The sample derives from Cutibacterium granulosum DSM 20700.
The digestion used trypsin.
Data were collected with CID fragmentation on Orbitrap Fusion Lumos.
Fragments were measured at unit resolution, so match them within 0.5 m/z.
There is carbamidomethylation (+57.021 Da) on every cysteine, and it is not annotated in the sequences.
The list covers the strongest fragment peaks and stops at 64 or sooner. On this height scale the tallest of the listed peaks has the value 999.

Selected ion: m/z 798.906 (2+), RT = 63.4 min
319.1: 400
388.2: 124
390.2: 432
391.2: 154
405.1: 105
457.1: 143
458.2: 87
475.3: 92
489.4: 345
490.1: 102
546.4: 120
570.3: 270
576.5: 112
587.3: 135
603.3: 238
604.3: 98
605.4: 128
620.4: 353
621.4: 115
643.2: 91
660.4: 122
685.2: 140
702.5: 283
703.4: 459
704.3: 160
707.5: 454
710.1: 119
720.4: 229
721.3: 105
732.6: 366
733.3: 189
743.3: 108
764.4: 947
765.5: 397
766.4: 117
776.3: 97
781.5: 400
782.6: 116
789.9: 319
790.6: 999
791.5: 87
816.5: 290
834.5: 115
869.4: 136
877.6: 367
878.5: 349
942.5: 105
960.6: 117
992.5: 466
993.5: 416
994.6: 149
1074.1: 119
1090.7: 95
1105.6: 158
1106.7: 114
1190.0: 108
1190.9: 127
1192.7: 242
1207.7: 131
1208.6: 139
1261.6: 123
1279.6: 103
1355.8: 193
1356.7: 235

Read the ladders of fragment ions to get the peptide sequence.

The neutral mass calculated from the precursor m/z 798.906 and charge 2+ is 1595.797 Da.

y series, reading in from the C-terminus, initial value water plus a proton (19.018):
y ion 319.1: +300.1 = a gap that could be H + Y, or N + W
y ion 390.2: +71.1 = A
y ion 489.4: +99.2 = V
y ion 620.4: +131.0 = M
y ion 707.5: +87.1 = S
y ion 764.4: +56.9 = G
y ion 877.6: +113.2 = L/I
y ion 992.5: +114.9 = D
y ion 1105.6: +113.1 = L/I
y ion 1192.7: +87.1 = S
y ion 1355.8: +163.1 = Y
Gap between the last y ion and the whole peptide (MH+): 241.0 = a gap that could be K/Q + L/I

For the b series, read from the N-terminus and start from a proton (1.007):
b ion 605.4: +604.4 = a stretch of undetermined residues
b ion 720.4: +115.0 = D
b ion 1207.7: +487.3 = a stretch of undetermined residues

These steps get as far as [241.0]YSLDLGSMVA[300.1], leaving the gaps open. L = Leu or Ile.

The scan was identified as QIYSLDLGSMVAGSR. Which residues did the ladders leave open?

The gap of 241.0 is QI, calculated 241.143.
The gap of 300.1 is GSR, calculated 300.155.
Peptide mass: 1595.798 Da (calculated).

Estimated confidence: confident
Peak annotations: 319.1 = y3, 390.2 = y4, 391.2 = y4 isotope, 475.3 = b4-NH3, 489.4 = y5, 603.3 = y6-NH3, 604.3 = y6-NH3 isotope, 605.4 = b5, 620.4 = y6, 621.4 = y6 isotope, 702.5 = b6-H2O, 703.4 = b6-NH3, 704.3 = b6-NH3 isotope, 707.5 = y7, 720.4 = b6, 721.3 = b6 isotope, 764.4 = y8, 765.5 = y8 isotope, 789.9 = precursor-H2O(2+), 816.5 = b7-NH3, 877.6 = y9, 960.6 = b9-NH3, 992.5 = y10, 1090.7 = b10-H2O, 1105.6 = y11, 1106.7 = y11 isotope, 1192.7 = y12, 1207.7 = b11, 1261.6 = b12-NH3, 1355.8 = y13